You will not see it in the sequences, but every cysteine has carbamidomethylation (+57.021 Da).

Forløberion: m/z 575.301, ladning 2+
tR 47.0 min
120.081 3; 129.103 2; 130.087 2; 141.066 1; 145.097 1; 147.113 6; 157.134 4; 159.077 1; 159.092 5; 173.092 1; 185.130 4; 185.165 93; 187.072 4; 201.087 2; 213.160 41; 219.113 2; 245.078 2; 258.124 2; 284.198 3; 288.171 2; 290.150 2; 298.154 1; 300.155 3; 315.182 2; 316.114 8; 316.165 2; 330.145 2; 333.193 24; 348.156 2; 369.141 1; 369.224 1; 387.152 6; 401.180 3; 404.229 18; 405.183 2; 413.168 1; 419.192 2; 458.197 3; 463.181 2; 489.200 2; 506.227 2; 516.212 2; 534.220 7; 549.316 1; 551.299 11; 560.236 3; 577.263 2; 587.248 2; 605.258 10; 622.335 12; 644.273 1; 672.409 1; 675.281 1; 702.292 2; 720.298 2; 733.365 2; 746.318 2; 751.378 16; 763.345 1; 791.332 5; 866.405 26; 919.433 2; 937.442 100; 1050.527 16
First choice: VLADEAFAWK (confidence 0.99)
Chemical formula: C55H80N12O15
Monoisotopic mass: 1148.5866 Da
Bond coverage: 9 of 9
Species: Homo sapiens
Observed mass: 1148.587 Da
Order not fixed by the main ion series: none
Peak assignments: immonium F 120.08, y1-18 129.10, y1-17 130.09, y1 147.11, int. LA-28 157.13, int. AD-28 159.08, immonium W 159.09, int. EA-28 173.09, int. LA 185.13, a2 185.17, int. AD 187.07, int. EA 201.09, b2 213.16, int. AF 219.11, int. DE 245.08, int. AW 258.12, b3 284.20, int. AFA 290.15, int. LAD 300.16, y2-18 315.18, int. ADE 316.11, y2-17 316.17, int. EAF-18 330.15, y2 333.19, int. EAF 348.16, int. ADEA 387.15, y3 404.23, int. EAFA 419.19, int. DEAF 463.18, y4 551.30, y5 622.34, y6-18 733.37, y6 751.38, y7 866.41, y8-18 919.43, y8 937.44, y9 1050.53

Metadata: This one is from Homo sapiens. Fragmentation: HCD.